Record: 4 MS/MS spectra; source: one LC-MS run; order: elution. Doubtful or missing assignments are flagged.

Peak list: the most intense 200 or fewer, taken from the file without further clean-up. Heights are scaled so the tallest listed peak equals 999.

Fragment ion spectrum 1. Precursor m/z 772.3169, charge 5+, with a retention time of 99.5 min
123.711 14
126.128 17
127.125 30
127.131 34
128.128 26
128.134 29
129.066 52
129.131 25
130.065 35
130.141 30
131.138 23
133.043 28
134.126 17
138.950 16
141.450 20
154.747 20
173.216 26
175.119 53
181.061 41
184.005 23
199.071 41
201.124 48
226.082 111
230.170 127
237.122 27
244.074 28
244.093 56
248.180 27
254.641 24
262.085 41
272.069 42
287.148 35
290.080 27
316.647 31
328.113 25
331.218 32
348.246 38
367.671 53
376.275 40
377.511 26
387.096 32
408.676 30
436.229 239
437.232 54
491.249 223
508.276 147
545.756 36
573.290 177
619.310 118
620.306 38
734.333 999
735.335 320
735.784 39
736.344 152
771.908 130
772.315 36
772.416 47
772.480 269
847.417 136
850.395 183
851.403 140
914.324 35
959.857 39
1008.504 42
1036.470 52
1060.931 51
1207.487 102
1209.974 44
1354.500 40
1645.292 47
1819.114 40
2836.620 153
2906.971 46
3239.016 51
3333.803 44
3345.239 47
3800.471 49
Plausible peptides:
* (+229.16)-TC(+57.02)QDINEC(+57.02)ETTNEC(+57.02)REDEM(+15.99)C(+57.02)WNYHGGFR isolated at M+1	fairly confident
Molecular formula: C152[13C]4H231N46[15N]O58S5
Observed mass: 3856.548 Da (M+1 peak)
Annotated peaks: 126.128 tag reporter, 127.125 tag reporter, 127.131 tag reporter, 128.128 tag reporter, 128.134 tag reporter, 129.131 tag reporter, 130.141 tag reporter, 131.138 tag reporter, 133.043 imm. C(cam), 175.119 y1+, 230.170 whole tag, 244.093 internal QD, 262.085 internal EC(+57.02)-CO, 272.069 internal EC(+57.02)-H2O, 287.148 y5++, 290.080 internal EC(+57.02), 331.218 b1+, 436.229 y4+, 437.232 y4+ isotope, 491.249 b2+, 573.290 y5+, 619.310 b3+, 734.333 b4+, 735.335 b4+ isotope, 736.344 b4+ 2nd isotope, 847.417 b5+, 850.395 y7+, 851.403 y7+ isotope, 1036.470 y8+

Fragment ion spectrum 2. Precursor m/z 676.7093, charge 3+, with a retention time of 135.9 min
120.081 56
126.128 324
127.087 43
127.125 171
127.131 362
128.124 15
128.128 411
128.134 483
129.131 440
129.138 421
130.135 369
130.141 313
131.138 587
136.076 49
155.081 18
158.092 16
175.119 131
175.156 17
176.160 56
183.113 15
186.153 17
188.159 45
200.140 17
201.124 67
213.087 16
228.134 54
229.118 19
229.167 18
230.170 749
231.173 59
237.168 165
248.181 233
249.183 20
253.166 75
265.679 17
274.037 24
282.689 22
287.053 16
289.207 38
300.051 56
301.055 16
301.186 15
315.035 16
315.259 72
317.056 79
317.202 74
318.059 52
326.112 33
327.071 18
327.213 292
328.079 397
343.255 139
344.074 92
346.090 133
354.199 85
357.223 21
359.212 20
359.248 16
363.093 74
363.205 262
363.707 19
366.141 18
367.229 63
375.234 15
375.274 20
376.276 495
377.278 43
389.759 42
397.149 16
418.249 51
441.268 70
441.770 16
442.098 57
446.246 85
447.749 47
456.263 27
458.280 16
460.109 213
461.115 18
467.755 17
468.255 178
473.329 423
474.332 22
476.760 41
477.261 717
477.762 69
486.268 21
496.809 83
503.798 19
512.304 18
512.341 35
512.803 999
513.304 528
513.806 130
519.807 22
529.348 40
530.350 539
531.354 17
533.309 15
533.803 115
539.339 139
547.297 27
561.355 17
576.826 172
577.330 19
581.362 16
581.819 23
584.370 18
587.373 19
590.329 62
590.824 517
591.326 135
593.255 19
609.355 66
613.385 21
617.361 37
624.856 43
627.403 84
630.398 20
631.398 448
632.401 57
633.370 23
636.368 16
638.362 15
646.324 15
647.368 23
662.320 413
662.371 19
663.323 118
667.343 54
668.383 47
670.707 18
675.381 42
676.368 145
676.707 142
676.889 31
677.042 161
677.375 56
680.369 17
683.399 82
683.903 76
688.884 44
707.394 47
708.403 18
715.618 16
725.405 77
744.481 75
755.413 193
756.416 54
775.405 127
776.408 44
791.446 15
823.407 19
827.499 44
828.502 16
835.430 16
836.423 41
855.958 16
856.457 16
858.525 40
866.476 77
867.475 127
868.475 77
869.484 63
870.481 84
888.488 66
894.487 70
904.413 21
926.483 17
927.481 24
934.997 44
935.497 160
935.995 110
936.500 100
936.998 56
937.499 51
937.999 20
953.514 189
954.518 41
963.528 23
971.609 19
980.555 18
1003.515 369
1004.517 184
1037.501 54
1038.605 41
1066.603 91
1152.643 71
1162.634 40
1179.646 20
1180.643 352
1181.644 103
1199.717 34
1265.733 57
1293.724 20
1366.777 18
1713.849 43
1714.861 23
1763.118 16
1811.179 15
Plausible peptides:
* (+229.16)-SETDLLDIRSEYK(+229.16) isolated at M+1	confident
Molecular formula: C83[13C]8H149N19[15N]2O30
Observed mass: 2027.106 Da (M+1 peak)
Annotated peaks: 126.128 tag reporter, 127.125 tag reporter, 127.131 tag reporter, 128.124 tag reporter, 128.128 tag reporter, 128.134 tag reporter, 129.131 tag reporter, 129.138 tag reporter, 130.135 tag reporter, 130.141 tag reporter, 131.138 tag reporter, 136.076 imm. Y, 230.170 whole tag, 231.173 whole tag isotope, 289.207 a1+, 317.202 b1+, 357.223 internal IRS, 359.248 y1-NH3+, 376.276 y1+, 377.278 y1+ isotope, 418.249 a2+, 446.246 b2+, 447.749 y5-NH3++, 456.263 y5++, 486.268 internal IRSE, 503.798 y6-H2O++, 512.803 y6++, 513.304 y6++ isotope, 513.806 y6++ 2nd isotope, 539.339 y2+, 547.297 b3+, 662.320 b4+, 663.323 b4+ isotope, 668.383 y3+, 680.369 b10++, 683.399 y9++, 683.903 y9++ isotope, 755.413 y4+, 756.416 y4+ isotope, 775.405 b5+, 776.408 b5+ isotope, 855.958 y12++, 856.457 y12++ isotope, 870.481 b6-H2O+, 888.488 b6+, 894.487 y5-NH3+, 1003.515 b7+, 1004.517 b7+ isotope

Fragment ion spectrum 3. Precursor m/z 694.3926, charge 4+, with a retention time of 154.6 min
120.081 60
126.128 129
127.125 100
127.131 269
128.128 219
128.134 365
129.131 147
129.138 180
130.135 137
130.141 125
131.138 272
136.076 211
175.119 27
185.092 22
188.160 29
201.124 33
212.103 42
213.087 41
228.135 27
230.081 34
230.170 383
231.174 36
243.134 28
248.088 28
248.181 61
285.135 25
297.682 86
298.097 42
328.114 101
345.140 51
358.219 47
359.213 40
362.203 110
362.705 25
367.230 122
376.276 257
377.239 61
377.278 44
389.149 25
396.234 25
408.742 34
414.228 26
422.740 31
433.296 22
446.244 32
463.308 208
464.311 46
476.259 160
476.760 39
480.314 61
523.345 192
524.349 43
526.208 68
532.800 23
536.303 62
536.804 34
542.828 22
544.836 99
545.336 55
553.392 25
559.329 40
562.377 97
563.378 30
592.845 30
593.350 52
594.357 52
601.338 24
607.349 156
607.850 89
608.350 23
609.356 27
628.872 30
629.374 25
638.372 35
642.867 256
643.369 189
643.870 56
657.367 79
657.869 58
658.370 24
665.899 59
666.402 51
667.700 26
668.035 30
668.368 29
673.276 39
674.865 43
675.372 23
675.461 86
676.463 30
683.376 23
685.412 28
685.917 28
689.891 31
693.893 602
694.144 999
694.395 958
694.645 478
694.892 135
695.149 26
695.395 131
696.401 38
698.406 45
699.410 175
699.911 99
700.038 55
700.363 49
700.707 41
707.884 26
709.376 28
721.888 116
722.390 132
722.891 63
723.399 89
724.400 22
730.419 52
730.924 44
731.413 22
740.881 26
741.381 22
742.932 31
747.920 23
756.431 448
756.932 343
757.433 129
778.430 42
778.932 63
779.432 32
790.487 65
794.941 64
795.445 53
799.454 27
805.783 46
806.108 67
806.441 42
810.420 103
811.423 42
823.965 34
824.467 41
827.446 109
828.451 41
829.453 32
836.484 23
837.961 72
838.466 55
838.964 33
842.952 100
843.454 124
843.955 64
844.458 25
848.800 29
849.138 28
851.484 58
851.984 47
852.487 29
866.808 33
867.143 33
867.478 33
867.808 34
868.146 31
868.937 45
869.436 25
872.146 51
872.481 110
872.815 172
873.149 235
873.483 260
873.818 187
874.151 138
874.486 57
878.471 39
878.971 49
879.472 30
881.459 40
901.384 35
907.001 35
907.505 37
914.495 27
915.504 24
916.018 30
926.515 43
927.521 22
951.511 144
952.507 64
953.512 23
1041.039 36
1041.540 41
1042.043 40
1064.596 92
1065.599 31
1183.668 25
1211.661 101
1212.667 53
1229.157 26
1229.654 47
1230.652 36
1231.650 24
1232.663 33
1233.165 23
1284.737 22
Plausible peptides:
* (+229.16)-ESLREVQLEELEAARDLVSK(+229.16) isolated at M+2	confident
Molecular formula: C114[13C]8H208N30[15N]2O40
Observed mass: 2773.541 Da (M+2 peak)
Annotated peaks: 126.128 tag reporter, 127.125 tag reporter, 127.131 tag reporter, 128.128 tag reporter, 128.134 tag reporter, 129.131 tag reporter, 129.138 tag reporter, 130.135 tag reporter, 130.141 tag reporter, 131.138 tag reporter, 230.170 whole tag, 231.174 whole tag isotope, 358.219 b4++, 359.213 b1+, 376.276 y1+, 377.278 y1+ isotope, 414.228 b5-NH3++, 422.740 b5++, 446.244 b2+, 463.308 y2+, 464.311 y2+ isotope, 536.303 b7++, 536.804 b7++ isotope, 544.836 y8++, 545.336 y8++ isotope, 559.329 b3+, 562.377 y3+, 563.378 y3+ isotope, 592.845 b8++, 593.350 b8++ isotope, 609.356 y9++, 657.367 b9++, 657.869 b9++ isotope, 658.370 b9++ 2nd isotope, 665.899 y10++, 666.402 y10++ isotope, 675.461 y4+, 676.463 y4+ isotope, 693.893 precursor++++, 694.144 precursor++++ isotope, 694.395 precursor++++ 2nd isotope, 694.645 precursor++++ 3rd isotope, 698.406 b4-NH3+, 699.410 b4-NH3+ isotope, 700.038 b16+++, 721.888 b10++, 722.390 b10++ isotope, 722.891 b10++ 2nd isotope, 723.399 b10++ 3rd isotope, 730.419 y11++, 730.924 y11++ isotope, 778.430 b11++, 778.932 b11++ isotope, 779.432 b11++ 2nd isotope, 790.487 y5+, 794.941 y12++, 795.445 y12++ isotope, 827.446 b5-NH3+, 828.451 b5-NH3+ isotope, 829.453 b5-NH3+ 2nd isotope, 842.952 b12++, 843.454 b12++ isotope, 843.955 b12++ 2nd isotope, 844.458 b12++ 3rd isotope, 851.484 y13++, 851.984 y13++ isotope, 852.487 y13++ 2nd isotope, 878.471 b13++, 878.971 b13++ isotope, 879.472 b13++ 2nd isotope, 907.001 y14-NH3++, 907.505 y14-NH3++ isotope, 926.515 b6-NH3+, 927.521 b6-NH3+ isotope, 1041.039 b16-NH3++, 1041.540 b16-NH3++ isotope, 1042.043 b16-NH3++ 2nd isotope

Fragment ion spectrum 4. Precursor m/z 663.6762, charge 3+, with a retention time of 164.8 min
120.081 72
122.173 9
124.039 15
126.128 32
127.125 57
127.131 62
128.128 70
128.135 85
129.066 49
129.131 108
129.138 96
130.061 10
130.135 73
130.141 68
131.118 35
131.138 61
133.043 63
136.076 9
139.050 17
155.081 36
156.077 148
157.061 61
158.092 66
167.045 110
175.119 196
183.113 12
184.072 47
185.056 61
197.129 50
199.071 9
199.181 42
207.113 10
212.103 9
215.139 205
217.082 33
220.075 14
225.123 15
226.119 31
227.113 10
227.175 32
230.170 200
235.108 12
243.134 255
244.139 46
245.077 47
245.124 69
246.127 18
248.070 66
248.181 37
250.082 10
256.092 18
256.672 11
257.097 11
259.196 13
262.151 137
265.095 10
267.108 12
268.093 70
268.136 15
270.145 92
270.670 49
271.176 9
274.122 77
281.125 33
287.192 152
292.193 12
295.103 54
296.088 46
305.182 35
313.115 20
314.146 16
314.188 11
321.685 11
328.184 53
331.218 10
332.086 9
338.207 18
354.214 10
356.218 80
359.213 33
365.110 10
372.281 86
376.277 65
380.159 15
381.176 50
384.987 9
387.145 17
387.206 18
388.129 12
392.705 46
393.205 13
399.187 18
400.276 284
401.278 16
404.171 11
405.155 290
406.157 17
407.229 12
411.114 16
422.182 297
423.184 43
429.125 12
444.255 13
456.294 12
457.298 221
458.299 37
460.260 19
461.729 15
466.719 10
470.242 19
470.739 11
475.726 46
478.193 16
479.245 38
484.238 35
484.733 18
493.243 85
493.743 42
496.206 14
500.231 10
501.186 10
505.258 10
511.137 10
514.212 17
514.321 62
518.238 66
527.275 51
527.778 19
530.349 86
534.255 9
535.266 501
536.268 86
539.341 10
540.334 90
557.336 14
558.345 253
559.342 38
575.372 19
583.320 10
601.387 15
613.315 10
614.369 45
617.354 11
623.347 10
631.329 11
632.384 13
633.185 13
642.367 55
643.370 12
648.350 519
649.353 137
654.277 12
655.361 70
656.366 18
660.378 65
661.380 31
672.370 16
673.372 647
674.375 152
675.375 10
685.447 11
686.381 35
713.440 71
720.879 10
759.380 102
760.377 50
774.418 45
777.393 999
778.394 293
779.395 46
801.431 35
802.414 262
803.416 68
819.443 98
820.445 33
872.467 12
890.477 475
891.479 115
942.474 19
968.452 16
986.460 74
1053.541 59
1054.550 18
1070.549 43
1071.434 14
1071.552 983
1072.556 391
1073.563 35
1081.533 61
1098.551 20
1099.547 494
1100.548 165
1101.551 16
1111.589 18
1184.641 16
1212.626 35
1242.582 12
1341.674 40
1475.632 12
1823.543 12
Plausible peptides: unassigned
Observed mass: 1988.007 Da

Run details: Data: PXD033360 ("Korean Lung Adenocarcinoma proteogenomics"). Origin (species): Homo sapiens. Proteogenomic study of lung adenocarcinoma in never-smokers lacking EGFR and ALK alterations, integrating genome, transcriptome and TMT-based proteome and phosphoproteome of tumors and adjacent normal tissue. Tumors were classified into proliferation, immune, angiogenesis and metabolism subgroups with distinct outcomes. Each run is one high-pH fraction of a TMT 10-plex set mixing several patients' samples. Sample details: material: lung tissue; clinical group: never-smoker lung adenocarcinoma without EGFR or ALK alteration; extract: tryptic peptides, high-pH reversed-phase fraction, global proteome; fraction: 6. The sample was digested using trypsin. Note that the data were acquired on Q Exactive with HCD fragmentation.